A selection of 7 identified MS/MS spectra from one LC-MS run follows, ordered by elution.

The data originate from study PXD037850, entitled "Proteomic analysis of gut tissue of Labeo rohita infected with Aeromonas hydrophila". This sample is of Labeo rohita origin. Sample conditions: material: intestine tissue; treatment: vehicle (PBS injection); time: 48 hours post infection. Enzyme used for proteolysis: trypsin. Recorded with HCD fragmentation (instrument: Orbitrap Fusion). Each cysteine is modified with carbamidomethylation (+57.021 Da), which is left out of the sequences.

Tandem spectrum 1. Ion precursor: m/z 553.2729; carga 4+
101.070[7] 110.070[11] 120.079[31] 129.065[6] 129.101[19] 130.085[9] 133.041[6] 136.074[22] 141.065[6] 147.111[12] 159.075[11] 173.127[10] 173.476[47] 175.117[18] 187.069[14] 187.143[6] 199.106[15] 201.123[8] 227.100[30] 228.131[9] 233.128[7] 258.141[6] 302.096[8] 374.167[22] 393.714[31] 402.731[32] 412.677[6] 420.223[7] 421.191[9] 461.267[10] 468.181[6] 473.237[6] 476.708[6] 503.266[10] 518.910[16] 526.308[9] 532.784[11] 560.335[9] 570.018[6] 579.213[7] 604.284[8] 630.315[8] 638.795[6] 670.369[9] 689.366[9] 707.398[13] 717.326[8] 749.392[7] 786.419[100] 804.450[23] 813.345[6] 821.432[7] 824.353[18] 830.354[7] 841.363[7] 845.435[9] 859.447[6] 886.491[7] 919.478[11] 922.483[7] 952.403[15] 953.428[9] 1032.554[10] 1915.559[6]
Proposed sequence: VQQHSDEQPEFVPYTHLR - high
Formula: C98H144N28O31; Error: +3.3 ppm; Matched intensity: 42%
Annotation: 101.070 is imm(Q), 110.070 is imm(H), 120.079 is imm(F), 136.074 is imm(Y), 175.117 is y(1), 228.131 is b(2), 374.167 is int(PEF), 393.714 is y(6)^2, 412.677 is b(7)^2, 420.223 is y(10)^3, 468.181 is int(QHSD), 473.237 is int(PEFV), 476.708 is b(8)^2, 526.308 is y(4), 689.366 is y(5), 786.419 is y(6), 824.353 is b(7), 952.403 is b(8), 953.428 is b(16)-NH3^2, 1032.554 is y(8)

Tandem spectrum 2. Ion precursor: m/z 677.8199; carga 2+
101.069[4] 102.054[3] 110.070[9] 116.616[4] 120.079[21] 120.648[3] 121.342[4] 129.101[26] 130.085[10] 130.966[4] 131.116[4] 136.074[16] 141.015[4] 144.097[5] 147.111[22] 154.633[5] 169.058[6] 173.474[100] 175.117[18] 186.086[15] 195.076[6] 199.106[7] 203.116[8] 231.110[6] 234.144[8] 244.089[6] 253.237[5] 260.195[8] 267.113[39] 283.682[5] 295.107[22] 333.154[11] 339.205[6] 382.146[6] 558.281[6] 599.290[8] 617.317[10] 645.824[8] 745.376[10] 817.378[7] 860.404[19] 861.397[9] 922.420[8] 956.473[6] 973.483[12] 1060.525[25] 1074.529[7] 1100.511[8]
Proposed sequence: M[Oxidation]FSIDQGNGEIK - very high
Formula: C57H91N15O21S; Error: +1.3 ppm; Matched intensity: 44%
Annotation: 101.069 is imm(Q), 102.054 is imm(E), 120.079 is imm(F), 129.101 is y(1)-H2O, 130.085 is y(1)-NH3, 147.111 is y(1), 231.110 is b(2)-CH4SO, 260.195 is y(2), 267.113 is a(2), 295.107 is b(2), 382.146 is b(3), 617.317 is y(6), 745.376 is y(7), 860.404 is y(8), 956.473 is y(9)-NH3, 973.483 is y(9), 1060.525 is y(10)

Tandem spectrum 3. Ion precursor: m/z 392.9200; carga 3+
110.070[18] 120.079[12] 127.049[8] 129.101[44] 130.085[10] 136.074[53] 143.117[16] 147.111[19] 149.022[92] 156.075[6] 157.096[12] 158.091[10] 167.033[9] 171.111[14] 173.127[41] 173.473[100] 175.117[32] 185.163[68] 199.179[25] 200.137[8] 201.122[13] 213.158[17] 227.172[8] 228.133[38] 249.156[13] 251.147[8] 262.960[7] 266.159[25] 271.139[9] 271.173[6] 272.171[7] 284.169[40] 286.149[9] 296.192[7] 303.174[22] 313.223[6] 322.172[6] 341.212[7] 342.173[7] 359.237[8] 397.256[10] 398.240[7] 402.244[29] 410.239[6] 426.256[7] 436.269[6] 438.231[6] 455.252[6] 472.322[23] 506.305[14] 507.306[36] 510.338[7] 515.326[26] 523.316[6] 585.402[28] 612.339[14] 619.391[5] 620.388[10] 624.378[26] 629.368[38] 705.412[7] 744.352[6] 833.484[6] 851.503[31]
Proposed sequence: VILGGLNLIHK - very high
Formula: C55H97N15O13; Error: -0.7 ppm; Matched intensity: 33%
Annotation: 110.070 is imm(H), 129.101 is y(1)-H2O, 130.085 is y(1)-NH3, 147.111 is y(1), 185.163 is a(2), 213.158 is b(2), 228.133 is int(LGG), 266.159 is y(2)-H2O, 284.169 is y(2), 342.173 is int(GGLN), 397.256 is y(3), 398.240 is int(GLNL), 426.256 is y(8)^2, 507.306 is b(10)-NH3^2, 510.338 is y(4), 624.378 is y(5), 851.503 is y(8)

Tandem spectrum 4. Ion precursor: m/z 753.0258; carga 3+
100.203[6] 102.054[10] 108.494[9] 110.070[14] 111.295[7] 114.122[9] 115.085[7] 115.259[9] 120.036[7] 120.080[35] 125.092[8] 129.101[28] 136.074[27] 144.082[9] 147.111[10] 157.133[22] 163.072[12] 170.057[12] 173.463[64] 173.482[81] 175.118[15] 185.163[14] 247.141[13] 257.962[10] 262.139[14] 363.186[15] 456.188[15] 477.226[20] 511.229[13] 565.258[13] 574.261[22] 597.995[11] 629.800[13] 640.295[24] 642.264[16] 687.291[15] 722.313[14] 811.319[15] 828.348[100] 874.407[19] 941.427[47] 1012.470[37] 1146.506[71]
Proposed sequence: FVVHDFEGTGGVALGMYNTDK - very high
Formula: C101H149N25O32S; Error: +1.5 ppm; Matched intensity: 54%
Annotation: 102.054 is imm(E), 110.070 is imm(H), 120.080 is imm(F), 129.101 is y(1)-H2O, 136.074 is imm(Y), 147.111 is y(1), 247.141 is b(2), 262.139 is y(2), 363.186 is y(3), 477.226 is y(4), 640.295 is y(5), 811.319 is y(7)-NH3, 828.348 is y(7), 874.407 is b(7), 941.427 is y(8), 1012.470 is y(9), 1146.506 is b(11)

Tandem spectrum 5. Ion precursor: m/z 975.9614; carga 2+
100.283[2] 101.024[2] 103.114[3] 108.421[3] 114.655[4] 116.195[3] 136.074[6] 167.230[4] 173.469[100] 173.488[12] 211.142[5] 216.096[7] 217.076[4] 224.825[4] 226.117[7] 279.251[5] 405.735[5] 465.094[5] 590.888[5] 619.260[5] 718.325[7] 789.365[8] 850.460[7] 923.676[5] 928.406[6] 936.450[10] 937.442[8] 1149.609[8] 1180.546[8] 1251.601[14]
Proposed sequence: TNSPQTAAMLFAVDNDAGK - high
Formula: C82H131N23O30S; Error: -3.6 ppm; Matched intensity: 21%; Source protein: Alanine--tRNA ligase (AARS, A0A498MDH5); Protein's organism: Labeo rohita
Annotation: 216.096 is b(2), 619.260 is y(6), 718.325 is y(7), 789.365 is y(8), 936.450 is y(9), 1180.546 is y(11), 1251.601 is y(12)

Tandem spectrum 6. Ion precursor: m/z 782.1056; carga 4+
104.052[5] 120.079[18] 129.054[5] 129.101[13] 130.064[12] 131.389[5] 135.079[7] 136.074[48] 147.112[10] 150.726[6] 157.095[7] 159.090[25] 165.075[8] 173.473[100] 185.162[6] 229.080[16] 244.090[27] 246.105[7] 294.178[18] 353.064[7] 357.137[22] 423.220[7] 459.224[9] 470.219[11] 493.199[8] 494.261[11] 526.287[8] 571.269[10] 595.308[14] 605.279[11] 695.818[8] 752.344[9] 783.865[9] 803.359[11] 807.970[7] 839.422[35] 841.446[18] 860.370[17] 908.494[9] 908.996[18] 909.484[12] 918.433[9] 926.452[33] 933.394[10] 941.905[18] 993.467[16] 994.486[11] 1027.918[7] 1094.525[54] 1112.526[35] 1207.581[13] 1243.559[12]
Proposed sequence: HKDNEQTSSSLYSQNYMWSPFVDFSK - high
Formula: C139H197N35O46S; Error: +1.9 ppm; Matched intensity: 51%; Source protein: Amine oxidase (ROHU_015415, A0A498NNS7); Protein's organism: Labeo rohita
Annotation: 104.052 is imm(M), 120.079 is imm(F), 129.101 is y(1)-H2O, 136.074 is imm(Y), 147.112 is y(1), 159.090 is imm(W), 244.090 is int(NE), 493.199 is int(YSQN), 595.308 is y(5), 605.279 is b(11)-H2O^2, 695.818 is b(12)^2, 752.344 is b(6), 803.359 is b(14)^2, 839.422 is y(7), 860.370 is b(15)^2, 926.452 is y(8), 933.394 is b(16)-NH3^2, 941.905 is b(16)^2, 1094.525 is y(9)-H2O, 1112.526 is y(9), 1243.559 is y(10)

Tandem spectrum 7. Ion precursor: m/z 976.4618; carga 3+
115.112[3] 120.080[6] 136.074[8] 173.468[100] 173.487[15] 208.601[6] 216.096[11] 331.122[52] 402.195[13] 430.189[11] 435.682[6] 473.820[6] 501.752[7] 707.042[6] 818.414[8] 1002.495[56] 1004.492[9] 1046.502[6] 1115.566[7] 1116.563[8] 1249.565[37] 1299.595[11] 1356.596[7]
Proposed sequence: TNDVPEYYREEGEMVIPSYGYFIR - high
Formula: C133H191N31O42S; Error: +5.2 ppm; Matched intensity: 56%; Source protein: Dermatopontin (H4Q32_012120, A0ABQ8ML37); Protein's organism: Labeo rohita
Annotation: 120.080 is imm(F), 136.074 is imm(Y), 216.096 is b(2), 331.122 is b(3), 402.195 is a(4), 430.189 is b(4), 501.752 is y(8)^2, 818.414 is y(6), 1002.495 is y(8), 1115.566 is y(9), 1116.563 is y(9) M+1, 1249.565 is y(20)^2